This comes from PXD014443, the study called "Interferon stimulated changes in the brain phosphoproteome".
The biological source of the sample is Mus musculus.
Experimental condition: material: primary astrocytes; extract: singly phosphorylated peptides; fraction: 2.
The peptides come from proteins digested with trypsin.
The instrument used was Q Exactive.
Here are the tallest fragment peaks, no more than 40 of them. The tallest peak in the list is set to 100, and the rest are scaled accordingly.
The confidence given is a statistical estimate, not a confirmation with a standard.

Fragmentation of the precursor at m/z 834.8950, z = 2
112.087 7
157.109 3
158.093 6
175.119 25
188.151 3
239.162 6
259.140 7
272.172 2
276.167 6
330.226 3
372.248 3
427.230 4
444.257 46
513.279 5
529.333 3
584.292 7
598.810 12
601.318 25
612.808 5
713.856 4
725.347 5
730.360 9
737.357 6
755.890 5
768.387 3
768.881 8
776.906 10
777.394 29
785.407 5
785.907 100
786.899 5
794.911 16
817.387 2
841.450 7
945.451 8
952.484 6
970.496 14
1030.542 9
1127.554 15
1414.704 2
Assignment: (itraq4)-ARNDESQLS(ph)PATR
Confidence: firm
Elemental formula: C61[13C]3H110N22[15N]O27P
Taxon: Mus musculus
Neutral mass: 1667.775 Da
Peak identities: [(112.09, "immonium R-NH3"), (157.11, "y1-H2O"), (158.09, "y1-NH3"), (175.12, "y1"), (188.15, "a1"), (259.14, "y2-NH3"), (276.17, "y2"), (372.25, "b2"), (427.23, "y4-NH3"), (444.26, "y4"), (513.28, "y5-H3PO4"), (584.29, "b4-NH3"), (601.32, "b4"), (612.81, "b10-H3PO4²⁺"), (730.36, "b5"), (785.91, "precursor-H3PO4²⁺"), (817.39, "b6"), (841.45, "y8-H3PO4"), (945.45, "b7"), (970.50, "y9-H3PO4"), (1127.55, "b9-H3PO4")]